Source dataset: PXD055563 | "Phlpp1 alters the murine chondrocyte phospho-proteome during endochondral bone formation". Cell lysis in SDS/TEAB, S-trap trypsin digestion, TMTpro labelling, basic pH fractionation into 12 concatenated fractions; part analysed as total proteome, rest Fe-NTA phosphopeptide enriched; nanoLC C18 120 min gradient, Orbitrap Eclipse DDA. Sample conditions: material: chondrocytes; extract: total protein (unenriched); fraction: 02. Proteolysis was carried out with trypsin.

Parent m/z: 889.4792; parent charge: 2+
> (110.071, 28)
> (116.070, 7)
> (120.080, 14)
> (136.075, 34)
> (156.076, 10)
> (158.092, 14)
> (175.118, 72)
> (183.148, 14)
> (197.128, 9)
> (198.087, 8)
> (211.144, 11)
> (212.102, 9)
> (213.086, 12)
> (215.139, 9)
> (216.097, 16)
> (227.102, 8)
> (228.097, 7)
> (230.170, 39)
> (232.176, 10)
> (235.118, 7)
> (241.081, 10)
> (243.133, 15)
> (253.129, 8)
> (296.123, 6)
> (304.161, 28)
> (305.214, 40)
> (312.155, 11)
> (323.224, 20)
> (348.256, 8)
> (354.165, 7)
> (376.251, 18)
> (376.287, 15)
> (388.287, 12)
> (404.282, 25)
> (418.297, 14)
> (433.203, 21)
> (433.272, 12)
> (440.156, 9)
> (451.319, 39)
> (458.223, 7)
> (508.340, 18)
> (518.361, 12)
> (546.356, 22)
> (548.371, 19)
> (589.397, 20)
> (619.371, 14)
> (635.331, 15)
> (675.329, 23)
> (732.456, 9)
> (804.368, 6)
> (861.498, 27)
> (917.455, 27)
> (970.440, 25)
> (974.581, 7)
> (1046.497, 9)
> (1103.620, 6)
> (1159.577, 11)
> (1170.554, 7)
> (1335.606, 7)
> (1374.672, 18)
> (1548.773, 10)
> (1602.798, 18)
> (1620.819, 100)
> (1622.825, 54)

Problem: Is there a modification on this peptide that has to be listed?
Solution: Yes, the peptide carries a TMTpro tag on the N-terminus.

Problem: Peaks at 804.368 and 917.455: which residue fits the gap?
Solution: Measured gap 113.087 versus residue mass 113.084: a match to leucine or isoleucine (L/I).

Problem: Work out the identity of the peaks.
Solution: 158.092 is y1-NH3+; 175.118 is y1+; 304.161 is y2+; 305.214 is cleaved tag; 376.287 is a1+; 404.282 is b1+; 433.203 is y3+; 458.223 is int. SQLE; 619.371 is b3+; 675.329 is y5+; 732.456 is b4+; 804.368 is y6+; 861.498 is b5+; 917.455 is y7+; 974.581 is b6+; 1046.497 is y8+; 1103.620 is b7+; 1159.577 is y9+; 1374.672 is y11+

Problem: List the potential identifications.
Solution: (tmtpro)-VSQLEIELEEER
Probability: 0.99
Other contenders: none found

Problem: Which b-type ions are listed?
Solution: b1, b3, b4, b5, b6 and b7.

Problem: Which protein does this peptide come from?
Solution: Cingulin-like protein 1 (Cgnl1, Q6AW69), residues 1066 to 1077.